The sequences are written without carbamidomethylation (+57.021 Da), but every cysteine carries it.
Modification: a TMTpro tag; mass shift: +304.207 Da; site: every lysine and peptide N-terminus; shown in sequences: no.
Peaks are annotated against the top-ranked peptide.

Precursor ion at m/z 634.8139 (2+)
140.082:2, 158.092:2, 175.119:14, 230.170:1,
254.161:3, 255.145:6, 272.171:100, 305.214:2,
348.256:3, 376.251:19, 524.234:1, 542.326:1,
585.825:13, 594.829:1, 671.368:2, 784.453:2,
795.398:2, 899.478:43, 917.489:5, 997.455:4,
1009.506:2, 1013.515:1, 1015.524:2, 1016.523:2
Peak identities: 175.119 [y(1) +R], 272.171 [y(2) +P], 376.251 [b(1) +A], 997.455 [b(6)], 158.092 [y(1)-NH3], 254.161 [y(2)-H2O], 255.145 [y(2)-NH3], 795.398 [y(7)-H3PO4], 542.326 [b(3)-H3PO4], 671.368 [b(4)-H3PO4], 784.453 [b(5)-H3PO4], 899.478 [b(6)-H3PO4], 348.256 [a(1)], 585.825 [precursor-H3PO4++], 305.214 [whole tag]
Best candidate: APS[Phospho]EIDPR (0.99)
PTMs: phosphorylation on S3
Molecular formula: C45[13C]7H87N12[15N]2O20P
Calculated monoisotopic mass: 1267.6134 Da
Intensity explained: 93%
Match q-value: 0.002
Observed mass: 1267.613 Da

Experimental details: Sample source (organism): Homo sapiens. Conditions of this sample: run type: fraction series; extract: Fe-NTA phosphopeptide enrichment; fraction: 7. The protease here was trypsin. The spectra come from Orbitrap Ascend, and fragmentation was by HCD.